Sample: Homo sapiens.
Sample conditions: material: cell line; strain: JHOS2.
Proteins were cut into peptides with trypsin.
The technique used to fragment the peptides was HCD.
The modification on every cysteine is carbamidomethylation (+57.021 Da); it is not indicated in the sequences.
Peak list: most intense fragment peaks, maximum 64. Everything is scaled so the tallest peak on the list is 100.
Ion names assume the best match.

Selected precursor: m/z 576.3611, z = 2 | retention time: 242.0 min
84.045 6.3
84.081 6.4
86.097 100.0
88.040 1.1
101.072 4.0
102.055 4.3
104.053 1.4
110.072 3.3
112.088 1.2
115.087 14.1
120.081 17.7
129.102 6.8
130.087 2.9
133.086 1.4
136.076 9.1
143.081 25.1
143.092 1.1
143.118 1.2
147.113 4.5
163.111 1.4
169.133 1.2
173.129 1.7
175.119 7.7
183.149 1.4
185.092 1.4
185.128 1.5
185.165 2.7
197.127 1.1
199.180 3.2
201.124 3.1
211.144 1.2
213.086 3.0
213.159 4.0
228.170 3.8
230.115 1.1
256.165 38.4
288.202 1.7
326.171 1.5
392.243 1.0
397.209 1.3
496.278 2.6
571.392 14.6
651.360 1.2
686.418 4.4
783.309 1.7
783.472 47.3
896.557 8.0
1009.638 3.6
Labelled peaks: 175.119 -> y1, 288.202 -> y2, 571.392 -> y5, 686.418 -> y6, 783.472 -> y7, 392.243 -> y7^2, 896.557 -> y8, 1009.638 -> y9, 143.081 -> b1, 256.165 -> b2, 115.087 -> a1, 228.170 -> a2, 183.149 -> internal-LP-28, 185.092 -> internal-PD-28, 185.128 -> internal-LA, 185.165 -> internal-VL-28, 211.144 -> internal-LP, 213.086 -> internal-PD, 213.159 -> internal-VL, 326.171 -> internal-LPD, 397.209 -> internal-PDLA, 496.278 -> internal-PDLAV, 86.097 -> imm L/I, 88.040 -> imm D, 112.088 -> imm R-17
Best candidate: (+43.01)-VILPDLAVLR, probability 99%
Mods: carbamylation on the N-terminus | Elemental formula: C53H94N14O14 | Theoretical neutral mass: 1150.7074 Da | Mass error: +0.2 ppm | Explained intensity: 77% | Bond coverage: 7 of 9 | Organism: Homo sapiens | Precursor neutral mass: 1150.708 Da | Stretches of unproven order: L6-V8